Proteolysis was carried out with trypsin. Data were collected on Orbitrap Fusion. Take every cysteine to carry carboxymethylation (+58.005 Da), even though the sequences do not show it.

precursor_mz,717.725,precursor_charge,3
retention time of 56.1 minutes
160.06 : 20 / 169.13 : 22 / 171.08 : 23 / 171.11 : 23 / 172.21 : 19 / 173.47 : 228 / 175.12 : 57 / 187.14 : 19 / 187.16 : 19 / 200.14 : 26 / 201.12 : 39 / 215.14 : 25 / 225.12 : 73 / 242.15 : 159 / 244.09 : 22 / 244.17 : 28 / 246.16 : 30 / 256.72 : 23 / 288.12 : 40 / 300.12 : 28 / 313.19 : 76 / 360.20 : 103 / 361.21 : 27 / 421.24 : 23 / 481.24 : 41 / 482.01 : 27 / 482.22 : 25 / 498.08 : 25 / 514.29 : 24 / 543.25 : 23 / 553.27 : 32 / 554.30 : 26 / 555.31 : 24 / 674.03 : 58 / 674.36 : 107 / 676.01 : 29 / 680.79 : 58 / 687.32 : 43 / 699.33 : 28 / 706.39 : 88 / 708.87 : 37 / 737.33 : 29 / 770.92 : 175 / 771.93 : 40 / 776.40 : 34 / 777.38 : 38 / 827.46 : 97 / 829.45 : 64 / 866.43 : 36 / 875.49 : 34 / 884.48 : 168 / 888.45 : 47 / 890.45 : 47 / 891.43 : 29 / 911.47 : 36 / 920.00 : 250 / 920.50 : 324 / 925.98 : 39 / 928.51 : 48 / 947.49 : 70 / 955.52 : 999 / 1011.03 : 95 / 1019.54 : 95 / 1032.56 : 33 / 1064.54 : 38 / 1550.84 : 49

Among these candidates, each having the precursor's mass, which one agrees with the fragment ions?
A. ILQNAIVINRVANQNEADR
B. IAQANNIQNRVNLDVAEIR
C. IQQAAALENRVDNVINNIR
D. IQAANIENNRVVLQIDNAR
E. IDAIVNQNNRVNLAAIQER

Pick D, IQAANIENNRVVLQIDNAR. b and y ions that find a matching peak: 2 for A, 6 for B, 4 for C, 13 for D and 2 for E.

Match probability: 99%
Identified fragments:
m/z 175.12: y1
m/z 246.16: y2
m/z 360.20: y3
m/z 829.45: y7
m/z 706.39: y12 2+
m/z 770.92: y13 2+
m/z 827.46: y14 2+
m/z 884.48: y15 2+
m/z 920.00: y16 2+
m/z 955.52: y17 2+
m/z 1019.54: y18 2+
m/z 242.15: b2
m/z 313.19: b3
m/z 911.47: y16-NH3 2+
m/z 1011.03: y18-NH3 2+
m/z 225.12: b2-NH3
m/z 481.24: b5-NH3
m/z 244.09: int. EN
m/z 920.50: y16 2+ 13C